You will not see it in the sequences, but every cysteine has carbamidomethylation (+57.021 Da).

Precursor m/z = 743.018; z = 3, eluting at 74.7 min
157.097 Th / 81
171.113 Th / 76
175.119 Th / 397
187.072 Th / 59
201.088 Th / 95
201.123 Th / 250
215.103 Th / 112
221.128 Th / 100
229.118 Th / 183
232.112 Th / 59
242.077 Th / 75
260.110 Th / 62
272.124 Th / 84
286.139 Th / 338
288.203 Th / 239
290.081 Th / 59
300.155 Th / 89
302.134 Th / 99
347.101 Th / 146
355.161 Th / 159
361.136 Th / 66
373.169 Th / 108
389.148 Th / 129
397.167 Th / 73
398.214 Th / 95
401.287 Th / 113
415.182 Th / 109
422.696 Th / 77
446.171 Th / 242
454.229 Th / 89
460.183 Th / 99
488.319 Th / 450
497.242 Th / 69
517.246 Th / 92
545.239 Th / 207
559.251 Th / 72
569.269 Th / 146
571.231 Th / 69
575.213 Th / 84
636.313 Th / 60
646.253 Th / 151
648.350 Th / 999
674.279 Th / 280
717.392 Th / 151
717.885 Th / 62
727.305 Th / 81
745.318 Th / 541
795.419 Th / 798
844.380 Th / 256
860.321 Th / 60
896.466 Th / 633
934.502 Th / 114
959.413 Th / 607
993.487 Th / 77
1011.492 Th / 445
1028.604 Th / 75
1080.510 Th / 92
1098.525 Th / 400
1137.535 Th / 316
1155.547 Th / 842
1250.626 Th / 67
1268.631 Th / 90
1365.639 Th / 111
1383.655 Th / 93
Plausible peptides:
#1 VGECVEAVDLGSDTFCSLIR: firm
Elemental formula: C93H151N25O34S2
Theoretical neutral mass: 2226.0297 Da
Intensity explained: 86%
Bond coverage: 18 of 19
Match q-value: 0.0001
Protein: Uncharacterized protein (PSYICH_LOCUS2983, A0A9P0CMK9)
Position in protein: 75-94
Order not fixed by the main ion series: V1-G2
Annotated peaks:
157.097: b(2)
171.113: internal AV
175.119: y(1)
187.072: internal GE
201.088: internal EA
201.123: internal SL
215.103: internal VD
229.118: internal VE
286.139: b(3)
288.203: y(2)
290.081: internal EC
300.155: internal VEA
347.101: internal GEC
361.136: internal GSDT
373.169: internal DLGS
389.148: internal ECV
398.214: y(6) 2+
401.287: y(3)
415.182: internal EAVD
446.171: b(4)
460.183: internal CVEA
488.319: y(4)
497.242: y(8)-H2O 2+
517.246: a(5)
545.239: b(5)
569.269: y(10)-H2O 2+
648.350: y(5)
674.279: b(6)
727.305: b(7)-H2O
745.318: b(7)
795.419: y(6)
844.380: b(8)
896.466: y(7)
959.413: b(9)
993.487: y(8)-H2O
1011.492: y(8)
1080.510: y(9)-H2O
1098.525: y(9)
1137.535: y(10)-H2O
1155.547: y(10)
1250.626: y(11)-H2O
1268.631: y(11)
1365.639: y(12)-H2O
1383.655: y(12)

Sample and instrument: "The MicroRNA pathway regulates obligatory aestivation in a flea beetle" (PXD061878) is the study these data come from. The biological material was derived from Psylliodes chrysocephalus. Whole bodies of four females pooled, urea/thiourea extraction, chloroform/methanol precipitation, trypsin digestion in RapiGest, C18 StageTip cleanup; nano-LC reversed phase on Q Exactive HF, data-dependent top-10 HCD, label-free quantification in MaxQuant. The sample: material: whole body, adult females (pool of 4). Enzyme: trypsin. Fragmented using HCD.